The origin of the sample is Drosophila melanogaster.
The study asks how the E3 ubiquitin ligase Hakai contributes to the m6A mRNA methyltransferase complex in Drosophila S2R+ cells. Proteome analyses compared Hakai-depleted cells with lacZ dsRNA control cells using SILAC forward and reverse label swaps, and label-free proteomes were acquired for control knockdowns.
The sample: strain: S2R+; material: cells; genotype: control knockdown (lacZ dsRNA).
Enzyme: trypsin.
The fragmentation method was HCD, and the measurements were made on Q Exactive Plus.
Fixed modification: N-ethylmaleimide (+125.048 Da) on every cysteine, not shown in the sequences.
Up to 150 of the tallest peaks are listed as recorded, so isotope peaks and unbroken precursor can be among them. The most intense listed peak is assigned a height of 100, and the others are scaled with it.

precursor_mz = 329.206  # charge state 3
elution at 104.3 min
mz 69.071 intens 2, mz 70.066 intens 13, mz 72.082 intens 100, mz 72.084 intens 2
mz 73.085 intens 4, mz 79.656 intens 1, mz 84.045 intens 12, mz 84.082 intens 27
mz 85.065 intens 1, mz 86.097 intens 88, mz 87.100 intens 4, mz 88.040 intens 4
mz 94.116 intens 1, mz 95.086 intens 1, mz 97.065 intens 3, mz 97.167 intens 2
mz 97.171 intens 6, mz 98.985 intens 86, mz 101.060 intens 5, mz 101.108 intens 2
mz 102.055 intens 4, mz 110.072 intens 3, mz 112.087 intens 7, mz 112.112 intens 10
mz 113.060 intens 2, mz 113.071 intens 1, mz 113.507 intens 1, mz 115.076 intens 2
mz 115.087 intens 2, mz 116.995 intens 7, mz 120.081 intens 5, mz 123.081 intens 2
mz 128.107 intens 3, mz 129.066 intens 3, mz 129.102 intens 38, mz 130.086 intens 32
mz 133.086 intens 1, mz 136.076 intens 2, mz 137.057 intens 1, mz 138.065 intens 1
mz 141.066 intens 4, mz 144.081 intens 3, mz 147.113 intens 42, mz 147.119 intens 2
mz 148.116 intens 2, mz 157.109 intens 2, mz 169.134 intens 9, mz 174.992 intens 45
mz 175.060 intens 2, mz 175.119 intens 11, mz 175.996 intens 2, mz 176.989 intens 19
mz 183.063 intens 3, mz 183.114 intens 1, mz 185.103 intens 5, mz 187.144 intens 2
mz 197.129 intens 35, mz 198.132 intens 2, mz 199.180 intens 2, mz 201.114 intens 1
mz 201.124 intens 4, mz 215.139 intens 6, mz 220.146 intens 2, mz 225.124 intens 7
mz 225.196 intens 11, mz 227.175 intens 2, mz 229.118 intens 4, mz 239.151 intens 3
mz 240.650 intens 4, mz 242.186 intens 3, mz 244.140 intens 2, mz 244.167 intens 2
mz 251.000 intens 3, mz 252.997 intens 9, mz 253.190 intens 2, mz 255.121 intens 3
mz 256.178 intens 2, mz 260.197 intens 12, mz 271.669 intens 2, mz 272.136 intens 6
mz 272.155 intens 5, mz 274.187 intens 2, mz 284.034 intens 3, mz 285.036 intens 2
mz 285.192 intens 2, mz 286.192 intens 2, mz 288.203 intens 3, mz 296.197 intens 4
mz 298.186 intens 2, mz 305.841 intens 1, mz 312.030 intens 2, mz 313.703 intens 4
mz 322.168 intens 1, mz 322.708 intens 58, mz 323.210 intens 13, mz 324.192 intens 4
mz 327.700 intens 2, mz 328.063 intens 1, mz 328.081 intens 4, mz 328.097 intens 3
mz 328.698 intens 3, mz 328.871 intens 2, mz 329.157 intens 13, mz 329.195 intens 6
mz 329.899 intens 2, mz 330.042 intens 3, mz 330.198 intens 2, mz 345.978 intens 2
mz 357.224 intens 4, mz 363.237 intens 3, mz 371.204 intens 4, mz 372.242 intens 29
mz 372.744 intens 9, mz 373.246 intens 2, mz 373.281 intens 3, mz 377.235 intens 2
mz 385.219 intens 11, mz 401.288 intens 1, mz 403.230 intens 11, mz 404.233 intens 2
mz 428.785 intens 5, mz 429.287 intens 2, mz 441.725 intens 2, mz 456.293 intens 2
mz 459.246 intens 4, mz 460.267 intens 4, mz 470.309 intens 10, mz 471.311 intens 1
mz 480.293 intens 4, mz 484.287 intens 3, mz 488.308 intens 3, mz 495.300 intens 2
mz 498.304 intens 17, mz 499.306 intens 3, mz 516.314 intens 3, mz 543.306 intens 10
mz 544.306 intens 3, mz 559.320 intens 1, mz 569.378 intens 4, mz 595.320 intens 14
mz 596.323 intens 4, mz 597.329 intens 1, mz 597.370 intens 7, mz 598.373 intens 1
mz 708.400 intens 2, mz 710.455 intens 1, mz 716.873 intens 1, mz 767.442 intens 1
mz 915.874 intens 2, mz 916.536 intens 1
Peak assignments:
y1 147.11
y2 260.20
y3 373.28
y3++ 187.14
y4 488.31
y5++ 322.71
y6++ 372.24
y7++ 428.79
y7+++ 286.19
b4 498.30
y1-H2O 129.10
y1-NH3 130.09
y2-H2O 242.19
y5-H2O++ 313.70
y6-H2O++ 363.24
b2-H2O 225.12
b3-H2O 324.19
b4-H2O 480.29
b4-H2O++ 240.65
b5-H2O 595.32
b6-H2O 708.40
a1 102.06
a2 215.14
a4 470.31
LL-CO internal 199.18
DL-CO internal 201.12
LL internal 227.18
DL internal 229.12
RD-CO internal 244.14
VR internal 256.18
RD internal 272.14
VRD internal 371.20
RDL internal 385.22
LVRD internal 484.29
V immonium 72.08
E-H2O immonium 84.05
K-NH3 immonium 84.08
L/I immonium 86.10
D immonium 88.04
K immonium 101.11
R-NH3 immonium 112.09
V immonium isotope 73.09
L/I immonium isotope 87.10
y1 isotope 148.12
y5++ isotope 323.21
y6++ isotope 372.74
y6++ 2nd isotope 373.25
y7++ isotope 429.29
a4 isotope 471.31
b4 isotope 499.31
b5-H2O isotope 596.32
b5-H2O 2nd isotope 597.33
Interpretation: ELVRDLLK
How sure: 0.99
Lower-ranked matches: n/a
PTMs: none | Chemical formula: C44H80N12O13 | Bond coverage: 7 of 7 | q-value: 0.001 | Neutral mass: 984.596 Da